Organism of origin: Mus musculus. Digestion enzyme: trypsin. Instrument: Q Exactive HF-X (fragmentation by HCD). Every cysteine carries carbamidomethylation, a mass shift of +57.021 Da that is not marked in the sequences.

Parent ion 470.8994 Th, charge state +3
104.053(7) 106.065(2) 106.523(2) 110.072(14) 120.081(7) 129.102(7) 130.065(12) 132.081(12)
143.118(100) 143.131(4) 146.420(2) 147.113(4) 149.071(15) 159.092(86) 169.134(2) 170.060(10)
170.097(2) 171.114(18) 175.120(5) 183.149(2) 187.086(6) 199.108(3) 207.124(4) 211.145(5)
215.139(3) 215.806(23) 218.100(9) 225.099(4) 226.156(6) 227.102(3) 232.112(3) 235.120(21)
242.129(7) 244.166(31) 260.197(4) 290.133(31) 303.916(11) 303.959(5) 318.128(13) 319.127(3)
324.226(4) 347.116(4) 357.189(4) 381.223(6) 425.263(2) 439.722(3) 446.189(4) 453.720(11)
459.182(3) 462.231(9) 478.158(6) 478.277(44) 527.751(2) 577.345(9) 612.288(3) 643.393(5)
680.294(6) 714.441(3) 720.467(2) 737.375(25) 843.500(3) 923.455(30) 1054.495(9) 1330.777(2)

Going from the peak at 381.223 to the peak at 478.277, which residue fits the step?
gap=97.054; residue=proline (P); residue mass=97.053

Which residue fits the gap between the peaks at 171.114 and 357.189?
The gap comes to 186.075. The residue that fits is tryptophan (W), residue mass 186.079.

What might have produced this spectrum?
GIWMWCVPHPK (99%)

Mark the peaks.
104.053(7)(M immonium) 106.065(2)(n/a) 106.523(2)(n/a) 110.072(14)(H immonium) 120.081(7)(n/a) 129.102(7)(y1-H2O) 130.065(12)(n/a) 132.081(12)(n/a)
143.118(100)(a2) 143.131(4)(n/a) 146.420(2)(n/a) 147.113(4)(y1) 149.071(15)(n/a) 159.092(86)(W immonium) 169.134(2)(n/a) 170.060(10)(n/a)
170.097(2)(n/a) 171.114(18)(b2) 175.120(5)(n/a) 183.149(2)(n/a) 187.086(6)(n/a) 199.108(3)(n/a) 207.124(4)(internal-PH-CO) 211.145(5)(n/a)
215.139(3)(n/a) 215.806(23)(n/a) 218.100(9)(n/a) 225.099(4)(n/a) 226.156(6)(y2-H2O) 227.102(3)(n/a) 232.112(3)(n/a) 235.120(21)(internal-PH)
242.129(7)(n/a) 244.166(31)(y2) 260.197(4)(n/a) 290.133(31)(internal-WM-CO) 303.916(11)(n/a) 303.959(5)(n/a) 318.128(13)(internal-WM) 319.127(3)(n/a)
324.226(4)(n/a) 347.116(4)(internal-WC) 357.189(4)(b3) 381.223(6)(y3) 425.263(2)(n/a) 439.722(3)(n/a) 446.189(4)(internal-WCV) 453.720(11)(y7-NH3++)
459.182(3)(n/a) 462.231(9)(y7++) 478.158(6)(internal-MWC) 478.277(44)(y4) 527.751(2)(y8++) 577.345(9)(y5) 612.288(3)(n/a) 643.393(5)(n/a)
680.294(6)(n/a) 714.441(3)(n/a) 720.467(2)(n/a) 737.375(25)(y6) 843.500(3)(n/a) 923.455(30)(y7) 1054.495(9)(y8) 1330.777(2)(n/a)

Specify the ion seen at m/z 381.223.
m/z 381.223 is assigned as y3, that is, the last 3 residues (HPK), charge 1+.